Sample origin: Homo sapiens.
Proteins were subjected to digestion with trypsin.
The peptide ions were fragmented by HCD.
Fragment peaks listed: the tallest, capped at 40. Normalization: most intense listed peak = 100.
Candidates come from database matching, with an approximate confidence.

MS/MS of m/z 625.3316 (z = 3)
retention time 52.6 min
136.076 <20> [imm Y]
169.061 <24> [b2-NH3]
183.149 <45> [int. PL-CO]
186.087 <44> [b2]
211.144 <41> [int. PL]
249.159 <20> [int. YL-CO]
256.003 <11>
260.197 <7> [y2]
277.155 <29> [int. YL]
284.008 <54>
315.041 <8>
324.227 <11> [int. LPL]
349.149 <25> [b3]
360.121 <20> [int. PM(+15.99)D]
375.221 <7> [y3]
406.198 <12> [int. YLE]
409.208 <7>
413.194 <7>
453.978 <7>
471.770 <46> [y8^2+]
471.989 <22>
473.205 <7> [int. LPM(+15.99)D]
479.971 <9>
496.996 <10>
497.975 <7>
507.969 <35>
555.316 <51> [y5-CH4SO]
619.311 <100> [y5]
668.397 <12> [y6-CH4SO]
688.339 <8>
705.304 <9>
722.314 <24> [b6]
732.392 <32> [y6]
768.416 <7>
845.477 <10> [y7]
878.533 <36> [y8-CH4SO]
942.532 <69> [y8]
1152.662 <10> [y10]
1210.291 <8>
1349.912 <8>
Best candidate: GQYLEMPLPLLPM(+15.99)DLK [near certain, 99%]
Modified residues: oxidation on M13
Formula: C86H140N18O24S2
Calculated monoisotopic mass: 1872.9729 Da
Intensity explained: 77%
Cleavages seen: 9 of 15
Protein match: Collagen alpha-2(VIII) chain (COL8A2, P25067)
Precursor neutral mass: 1872.973 Da
Order taken from the database: G1-Q2, L4-M6, P7-L8, P12-M13, L15-K16